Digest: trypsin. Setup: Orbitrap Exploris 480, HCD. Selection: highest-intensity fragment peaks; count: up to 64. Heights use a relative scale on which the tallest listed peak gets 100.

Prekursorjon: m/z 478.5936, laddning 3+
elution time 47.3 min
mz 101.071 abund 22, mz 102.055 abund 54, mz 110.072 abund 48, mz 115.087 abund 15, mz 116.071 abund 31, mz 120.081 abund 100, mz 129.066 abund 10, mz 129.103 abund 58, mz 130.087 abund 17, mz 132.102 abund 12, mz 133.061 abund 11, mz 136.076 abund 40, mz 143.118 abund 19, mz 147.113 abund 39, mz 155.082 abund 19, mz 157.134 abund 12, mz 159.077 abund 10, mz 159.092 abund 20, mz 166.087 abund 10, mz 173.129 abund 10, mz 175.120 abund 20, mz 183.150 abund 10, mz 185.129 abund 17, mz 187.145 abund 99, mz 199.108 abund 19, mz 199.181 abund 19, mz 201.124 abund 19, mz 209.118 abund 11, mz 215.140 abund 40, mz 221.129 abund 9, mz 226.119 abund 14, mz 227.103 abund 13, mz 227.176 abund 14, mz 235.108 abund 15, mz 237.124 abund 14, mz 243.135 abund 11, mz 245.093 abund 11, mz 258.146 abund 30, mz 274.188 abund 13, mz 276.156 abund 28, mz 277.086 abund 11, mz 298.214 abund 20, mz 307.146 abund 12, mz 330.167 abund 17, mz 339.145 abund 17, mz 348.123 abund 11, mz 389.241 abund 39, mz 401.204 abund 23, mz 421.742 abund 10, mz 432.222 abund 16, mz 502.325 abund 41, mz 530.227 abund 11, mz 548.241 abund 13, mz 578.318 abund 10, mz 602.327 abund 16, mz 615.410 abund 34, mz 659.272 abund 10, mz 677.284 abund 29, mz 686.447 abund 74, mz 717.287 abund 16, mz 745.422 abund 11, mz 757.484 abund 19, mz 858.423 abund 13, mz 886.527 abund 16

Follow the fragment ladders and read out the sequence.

The precursor appears at m/z 478.5936 with charge 3+; its neutral mass is 1432.759 Da.

The y series is read from the C-terminus and starts from water plus a proton (19.018):
y1 147.113: +128.095 = K
y2 276.156: +129.043 = E
y3 389.241: +113.085 = L/I
y4 502.325: +113.084 = L/I
y5 615.410: +113.085 = L/I
y6 686.447: +71.037 = A
y7 757.484: +71.037 = A
y8 886.527: +129.043 = E
From the final y ion to the full peptide (MH+): 547.24 = an unassigned stretch

Stepping through the b ions from the N-terminus, beginning from a proton (1.007):
b2 215.140: +214.133 = a mass that would fit L/I + T
b3 330.167: +115.027 = D
b4 401.204: +71.037 = A
b5 548.241: +147.037 = M(+15.99)
b6 677.284: +129.043 = E

Sequence with mass gaps: [214.133 Da]DAM[Oxidation]EAALLLEK. L stands for leucine or isoleucine, which have the same mass.

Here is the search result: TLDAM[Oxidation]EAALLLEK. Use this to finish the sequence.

TL weighs 214.132, for the gap of 214.133.
Peptide mass: 1432.748 Da (calculated).

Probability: 0.99
Marked peaks: 102.055: imm E, 129.103: y1-H2O, 130.087: y1-NH3, 147.113: y1, 187.145: a2, 215.140: b2, 258.146: y2-H2O, 276.156: y2, 298.214: ALL internal, 330.167: b3, 348.123: AM[Oxidation]E internal, 389.241: y3, 401.204: b4, 502.325: y4, 530.227: b5-H2O, 548.241: b5, 615.410: y5, 659.272: b6-H2O, 677.284: b6, 686.447: y6, 757.484: y7, 886.527: y8